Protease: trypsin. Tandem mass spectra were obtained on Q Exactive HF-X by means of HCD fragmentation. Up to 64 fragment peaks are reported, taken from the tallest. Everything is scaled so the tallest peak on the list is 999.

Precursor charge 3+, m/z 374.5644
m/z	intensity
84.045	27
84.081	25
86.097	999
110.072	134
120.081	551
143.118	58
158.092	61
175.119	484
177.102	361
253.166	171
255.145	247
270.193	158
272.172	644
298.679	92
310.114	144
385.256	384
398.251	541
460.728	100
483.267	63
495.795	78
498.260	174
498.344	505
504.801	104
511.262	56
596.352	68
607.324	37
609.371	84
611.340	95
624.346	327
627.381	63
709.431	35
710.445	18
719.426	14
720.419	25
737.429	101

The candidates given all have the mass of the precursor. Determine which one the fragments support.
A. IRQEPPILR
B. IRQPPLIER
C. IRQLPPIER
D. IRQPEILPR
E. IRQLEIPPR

IRQPEILPR, labeled D.

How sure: very high
Fragment assignments:
86.097	imm. L/I
272.172	y2
398.251	b3
498.344	y4
175.119	y1
385.256	y3
624.346	b5
255.145	y2-NH3
253.166	b2-NH3
270.193	b2
504.801	y8(2+)
737.429	b6
609.371	y5-H2O
495.795	y8-H2O(2+)
596.352	a5
627.381	y5
158.092	y1-NH3
511.262	int(RQPE)
607.324	b5-NH3
709.431	a6
84.045	imm. E-H2O
719.426	b6-H2O